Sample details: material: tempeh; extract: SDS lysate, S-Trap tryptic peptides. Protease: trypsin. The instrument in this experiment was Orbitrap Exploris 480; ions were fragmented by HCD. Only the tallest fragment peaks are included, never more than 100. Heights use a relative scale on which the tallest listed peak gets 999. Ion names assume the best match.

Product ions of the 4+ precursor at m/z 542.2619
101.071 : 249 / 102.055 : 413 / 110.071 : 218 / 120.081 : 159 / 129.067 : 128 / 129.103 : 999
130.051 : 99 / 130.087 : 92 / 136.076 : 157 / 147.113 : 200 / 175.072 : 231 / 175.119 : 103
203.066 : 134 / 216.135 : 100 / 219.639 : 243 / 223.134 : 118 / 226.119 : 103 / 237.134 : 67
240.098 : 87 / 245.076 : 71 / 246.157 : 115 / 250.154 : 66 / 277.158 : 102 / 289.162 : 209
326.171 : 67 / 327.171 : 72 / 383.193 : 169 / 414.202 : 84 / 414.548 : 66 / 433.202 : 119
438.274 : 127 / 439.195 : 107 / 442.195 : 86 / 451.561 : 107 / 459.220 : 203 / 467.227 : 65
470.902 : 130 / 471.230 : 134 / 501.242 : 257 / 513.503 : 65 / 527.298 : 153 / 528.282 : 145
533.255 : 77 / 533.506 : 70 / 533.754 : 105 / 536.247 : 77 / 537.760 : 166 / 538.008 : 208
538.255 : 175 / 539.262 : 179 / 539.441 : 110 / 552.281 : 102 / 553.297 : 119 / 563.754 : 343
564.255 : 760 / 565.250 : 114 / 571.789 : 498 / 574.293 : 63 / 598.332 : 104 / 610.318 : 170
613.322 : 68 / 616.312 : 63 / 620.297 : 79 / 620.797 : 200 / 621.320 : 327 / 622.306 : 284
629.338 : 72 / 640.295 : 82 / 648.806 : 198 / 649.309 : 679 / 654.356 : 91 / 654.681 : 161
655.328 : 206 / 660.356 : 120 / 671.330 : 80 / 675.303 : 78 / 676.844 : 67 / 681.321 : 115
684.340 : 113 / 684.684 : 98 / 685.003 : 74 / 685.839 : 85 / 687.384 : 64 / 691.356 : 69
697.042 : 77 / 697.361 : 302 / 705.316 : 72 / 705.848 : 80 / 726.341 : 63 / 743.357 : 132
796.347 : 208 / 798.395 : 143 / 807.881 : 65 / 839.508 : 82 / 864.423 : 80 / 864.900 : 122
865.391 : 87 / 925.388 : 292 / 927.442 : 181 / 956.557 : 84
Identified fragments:
129.103: y1-H2O
571.789: y10++
102.055: imm E
621.320: y11++
697.361: y6
925.388: b8
622.306: y16+++
219.639: y3++
175.072: a2
110.071: imm H
796.347: b7
538.008: precursor-NH3++++
655.328: y17+++
147.113: y1
927.442: y8
538.255: precursor-NH3++++ isotope
610.318: y5
537.760: precursor-H2O++++
136.076: imm Y
528.282: y9++
798.395: y7
203.066: b2
743.357: y13++
438.274: y3
553.297: y4
681.321: b6
684.340: y18+++
439.195: b4
552.281: b5
277.158: y4++
130.087: y1-NH3
685.839: y12++
864.423: y15++
620.297: b11++
676.844: y12-H2O++
414.548: y11+++
807.881: y14++
513.503: y18++++
726.341: b13-H2O++
Potential peptides:
- N(+0.98)SVHLEDEVSKETSGDYKK - 98%
Modified residues: deamidation on N1
Molecular formula: C91H144N24O37
Calculated mass: 2165.0124 Da
Mass error: +2.8 ppm
Explained intensity: 48%
Cleavages seen: 17 of 18
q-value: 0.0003
Order taken from the database: Y17-K18